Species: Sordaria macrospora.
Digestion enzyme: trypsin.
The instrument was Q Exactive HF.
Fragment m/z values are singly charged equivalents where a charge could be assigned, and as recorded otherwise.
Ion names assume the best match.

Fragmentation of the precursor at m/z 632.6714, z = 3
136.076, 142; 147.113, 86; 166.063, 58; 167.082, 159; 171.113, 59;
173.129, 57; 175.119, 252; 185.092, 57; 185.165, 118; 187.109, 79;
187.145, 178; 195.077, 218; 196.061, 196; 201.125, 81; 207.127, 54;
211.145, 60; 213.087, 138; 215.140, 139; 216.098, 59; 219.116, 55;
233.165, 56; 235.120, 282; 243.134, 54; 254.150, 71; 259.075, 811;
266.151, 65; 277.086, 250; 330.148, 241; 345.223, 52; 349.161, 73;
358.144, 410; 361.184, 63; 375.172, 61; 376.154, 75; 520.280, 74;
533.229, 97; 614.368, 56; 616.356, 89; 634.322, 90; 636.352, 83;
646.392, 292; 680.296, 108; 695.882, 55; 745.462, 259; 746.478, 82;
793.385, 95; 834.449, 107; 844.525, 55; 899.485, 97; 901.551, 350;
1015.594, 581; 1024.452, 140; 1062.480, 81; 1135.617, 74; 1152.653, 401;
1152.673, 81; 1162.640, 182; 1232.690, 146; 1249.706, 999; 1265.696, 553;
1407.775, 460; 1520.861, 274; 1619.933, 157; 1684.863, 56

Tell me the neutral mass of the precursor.
Applying (m/z − 1.00728) × 3 yields 1894.992 Da.

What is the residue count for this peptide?
Length: 18 residues.

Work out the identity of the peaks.
175.119	y1
345.223	y3
646.392	y6
745.462	y7
844.525	y8
901.551	y9
1015.594	y10
1152.653	y11
1249.706	y12
1407.775	y14
1520.861	y15
1619.933	y16
277.086	b2
376.154	b3
1135.617	y11-NH3
1232.690	y12-NH3
616.356	y12-H2O^2+
695.882	y14-NH3^2+
213.087	b2-CH4SO
259.075	b2-H2O
358.144	b3-H2O
171.113	internal-AV
173.129	internal-IS-CO
187.109	internal-VS
187.145	internal-TL-CO
201.125	internal-IS
207.127	internal-PH-CO
215.140	internal-TL
235.120	internal-PH
349.161	internal-PHN

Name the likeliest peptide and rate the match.
  EM[Oxidation]VISAPHNGVVSTLAVR - 99%

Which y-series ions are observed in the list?
y1, y3, y6, y7, y8, y9, y10, y11, y12, y14, y15 and y16.